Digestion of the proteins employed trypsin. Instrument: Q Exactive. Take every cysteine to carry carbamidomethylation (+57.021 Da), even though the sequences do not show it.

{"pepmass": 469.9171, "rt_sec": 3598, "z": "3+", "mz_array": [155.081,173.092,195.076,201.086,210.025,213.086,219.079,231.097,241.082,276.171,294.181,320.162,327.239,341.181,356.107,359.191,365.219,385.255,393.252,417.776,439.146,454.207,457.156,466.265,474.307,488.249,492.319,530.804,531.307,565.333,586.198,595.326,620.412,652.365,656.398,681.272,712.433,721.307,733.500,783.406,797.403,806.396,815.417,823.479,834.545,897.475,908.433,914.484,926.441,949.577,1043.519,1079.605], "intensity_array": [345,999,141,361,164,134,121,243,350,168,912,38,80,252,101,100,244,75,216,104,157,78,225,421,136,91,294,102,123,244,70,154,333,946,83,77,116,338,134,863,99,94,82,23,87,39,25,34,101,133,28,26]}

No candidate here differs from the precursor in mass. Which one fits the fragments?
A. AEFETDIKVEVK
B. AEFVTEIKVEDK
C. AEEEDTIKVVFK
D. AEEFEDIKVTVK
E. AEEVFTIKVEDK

Best fit: C

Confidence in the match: firm, 99%
Explained peaks: a2 173.092, y2 294.181, b2 201.086, y5 620.412, y4 492.319, y3 393.252, y2-H2O 276.171, y10-H2O++ 595.326, y4-H2O 474.307, y6 733.500, y8 949.577, y9-H2O++ isotope 531.307, y7++ 417.776, y9-H2O++ 530.804, y7 834.545, KVV internal 327.239